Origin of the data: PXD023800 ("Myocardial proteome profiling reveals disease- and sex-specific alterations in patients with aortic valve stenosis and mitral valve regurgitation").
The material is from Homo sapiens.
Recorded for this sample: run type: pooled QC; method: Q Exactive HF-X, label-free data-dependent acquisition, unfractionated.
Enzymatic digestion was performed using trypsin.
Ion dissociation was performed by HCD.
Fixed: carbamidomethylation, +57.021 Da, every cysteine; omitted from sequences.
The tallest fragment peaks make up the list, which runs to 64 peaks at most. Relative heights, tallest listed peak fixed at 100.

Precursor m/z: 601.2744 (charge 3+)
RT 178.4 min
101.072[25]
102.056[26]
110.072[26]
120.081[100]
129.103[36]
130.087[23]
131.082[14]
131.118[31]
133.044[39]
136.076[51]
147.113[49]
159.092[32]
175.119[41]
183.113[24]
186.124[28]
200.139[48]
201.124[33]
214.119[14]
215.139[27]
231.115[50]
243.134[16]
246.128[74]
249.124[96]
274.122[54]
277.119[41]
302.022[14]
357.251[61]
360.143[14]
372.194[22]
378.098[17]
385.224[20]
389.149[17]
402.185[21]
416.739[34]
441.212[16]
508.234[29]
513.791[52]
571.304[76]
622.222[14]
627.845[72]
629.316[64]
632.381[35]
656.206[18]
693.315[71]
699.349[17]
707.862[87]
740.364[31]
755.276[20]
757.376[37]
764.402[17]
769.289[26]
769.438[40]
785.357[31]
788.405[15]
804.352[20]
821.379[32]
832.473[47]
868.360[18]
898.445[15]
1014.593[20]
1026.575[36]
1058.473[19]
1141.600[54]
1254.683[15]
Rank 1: IDDM(+15.99)MFVLQGQWM(+15.99)R (confidence 50%) or IDDMM(+15.99)FVLQGQWM(+15.99)R (confidence 45%)
Measured neutral mass: 1800.801 Da
Fragment annotation (top candidate):
101.072,immonium Q
120.081,immonium F
159.092,immonium W
175.119,y_1
201.124,a_2
508.234,y_3
622.222,b_5
629.316,y_5-CH4SO
693.315,y_5
757.376,y_6-CH4SO
769.289,b_6
804.352,y_6-NH3
821.379,y_6
868.360,b_7